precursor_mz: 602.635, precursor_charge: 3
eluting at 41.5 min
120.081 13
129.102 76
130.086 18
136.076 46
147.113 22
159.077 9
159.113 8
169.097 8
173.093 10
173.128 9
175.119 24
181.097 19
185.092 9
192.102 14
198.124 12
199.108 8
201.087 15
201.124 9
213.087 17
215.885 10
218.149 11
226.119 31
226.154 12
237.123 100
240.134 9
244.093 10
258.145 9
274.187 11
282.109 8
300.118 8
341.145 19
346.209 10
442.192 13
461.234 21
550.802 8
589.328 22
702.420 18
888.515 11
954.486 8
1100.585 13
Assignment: TYPQDTPDSVIKDAQK
How sure: fairly confident
Competing matches: none in contention
Mods: none
Bond coverage: 7 of 15
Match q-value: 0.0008
Measured neutral mass: 1804.883 Da
Explained peaks: 147.113 [y1] | 346.209 [y3] | 461.234 [y4] | 589.328 [y5] | 702.420 [y6] | 888.515 [y8] | 1100.585 [y10] | 550.802 [y10^2] | 129.102 [y1-H2O] | 130.086 [y1-NH3] | 258.145 [y2-NH3] | 237.123 [a2] | 181.097 [TP-H2O internal] | 185.092 [PD-CO internal] | 198.124 [PQ-CO internal] | 199.108 [TP internal] | 213.087 [PD internal] | 226.119 [PQ internal] | 244.093 [QD internal] | 282.109 [PDS-H2O internal] | 300.118 [PDS internal] | 341.145 [PQD internal] | 442.192 [PQDT internal] | 136.076 [imm. Y]

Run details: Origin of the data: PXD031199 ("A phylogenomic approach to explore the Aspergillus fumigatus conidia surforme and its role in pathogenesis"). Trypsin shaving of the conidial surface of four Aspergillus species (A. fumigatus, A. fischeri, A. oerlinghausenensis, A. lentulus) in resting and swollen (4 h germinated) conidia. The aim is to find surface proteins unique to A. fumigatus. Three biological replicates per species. Recorded for this sample: material: conidial surface peptides (trypsin shaving); medium: potato dextrose agar. Peptides were generated by digestion with trypsin. These spectra were measured on Q Exactive HF.